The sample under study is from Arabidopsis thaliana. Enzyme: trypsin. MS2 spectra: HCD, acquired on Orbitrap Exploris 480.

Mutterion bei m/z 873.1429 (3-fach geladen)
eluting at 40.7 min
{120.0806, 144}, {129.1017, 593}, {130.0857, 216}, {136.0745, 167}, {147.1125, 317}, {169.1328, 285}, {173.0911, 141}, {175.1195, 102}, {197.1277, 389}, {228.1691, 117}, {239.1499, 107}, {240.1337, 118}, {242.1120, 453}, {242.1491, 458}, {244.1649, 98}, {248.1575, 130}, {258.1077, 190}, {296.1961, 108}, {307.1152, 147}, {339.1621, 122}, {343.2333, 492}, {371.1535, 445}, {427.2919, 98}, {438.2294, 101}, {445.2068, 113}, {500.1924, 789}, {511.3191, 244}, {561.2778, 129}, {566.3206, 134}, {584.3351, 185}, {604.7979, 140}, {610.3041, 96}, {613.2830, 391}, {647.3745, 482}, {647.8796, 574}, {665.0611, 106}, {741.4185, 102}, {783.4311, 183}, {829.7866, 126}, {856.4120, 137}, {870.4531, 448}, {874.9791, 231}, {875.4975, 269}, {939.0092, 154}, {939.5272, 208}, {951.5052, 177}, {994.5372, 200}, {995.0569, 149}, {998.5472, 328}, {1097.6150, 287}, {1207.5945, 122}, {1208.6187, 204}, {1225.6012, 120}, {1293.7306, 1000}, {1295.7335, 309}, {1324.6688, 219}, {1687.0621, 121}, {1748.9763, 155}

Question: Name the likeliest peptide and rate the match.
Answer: (+42.01)-AQEEIQKPTASVPVVKEETPAPVK
Confidence: near certain, 99%

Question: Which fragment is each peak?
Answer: 147.11 = y1+ +K, 343.23 = y3+ +PV, 511.32 = y5+ +PA, 741.42 = y7+ +ET, 870.45 = y8+ +E, 998.55 = y9+ +K, 1097.62 = y10+ +V, 1293.73 = y12+ +PV, 647.37 = y12++, 1748.98 = y17+, 874.98 = y17++, 242.11 = b2+ +(+42.01)-AQ, 371.15 = b3+ +E, 500.19 = b4+ +E, 613.28 = b5+ +I, 1225.60 = b11+, 1324.67 = b12+ +V, 939.01 = b17++, 129.10 = y1-H2O+, 130.09 = y1-NH3+, 228.17 = y2-H2O+, 561.28 = b10-NH3++, 1207.59 = b11-H2O+, 604.80 = b11-NH3++, 169.13 = VP-CO internal, 173.09 = TA internal, 197.13 = VP internal, 242.15 = IQ internal, 258.11 = QE internal, 296.20 = VPV internal, 647.88 = y12++ 13C

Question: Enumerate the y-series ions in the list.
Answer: y1, y3, y5, y7, y8, y9, y10, y12 and y17.

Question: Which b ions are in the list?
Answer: b2, b3, b4, b5, b11, b12 and b17.

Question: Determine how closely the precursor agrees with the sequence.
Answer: The error is +2.2 ppm, given a calculated m/z of 873.1410.